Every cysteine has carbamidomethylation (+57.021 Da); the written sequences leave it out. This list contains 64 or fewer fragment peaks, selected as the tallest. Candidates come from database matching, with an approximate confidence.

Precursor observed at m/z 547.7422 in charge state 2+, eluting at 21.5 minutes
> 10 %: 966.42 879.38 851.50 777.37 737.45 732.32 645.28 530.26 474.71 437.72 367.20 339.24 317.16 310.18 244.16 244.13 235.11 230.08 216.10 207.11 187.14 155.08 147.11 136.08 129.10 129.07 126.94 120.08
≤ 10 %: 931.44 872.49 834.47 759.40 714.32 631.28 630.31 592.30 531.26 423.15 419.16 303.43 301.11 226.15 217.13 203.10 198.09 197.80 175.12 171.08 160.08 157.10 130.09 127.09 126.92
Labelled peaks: 147.11 y1+ +K, 310.18 y2+ +Y, 367.20 y3+ +G, 530.26 y4+ +Y, 645.28 y5+ +D, 732.32 y6+ +S, 879.38 y7+ +F, 966.42 y8+ +S, 129.07 b2+ +GA, 216.10 b3+ +S, 129.10 y1-H2O+, 130.09 y1-NH3+, 474.71 y8-H2O++, 198.09 b3-H2O+, 207.11 SF-CO internal, 235.11 SF internal, 423.15 SDYG internal, 120.08 imm F, 136.08 imm Y
Candidates: {"GASFSDYGYK": "confident, 99%"}
PTMs: none
Monoisotopic mass: 1093.4716 Da
Intensity explained: 66%
Bond coverage: 8 of 9
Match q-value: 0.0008
Measured neutral mass: 1093.470 Da

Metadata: Proteins were digested with trypsin. MS2 fragmentation method: HCD.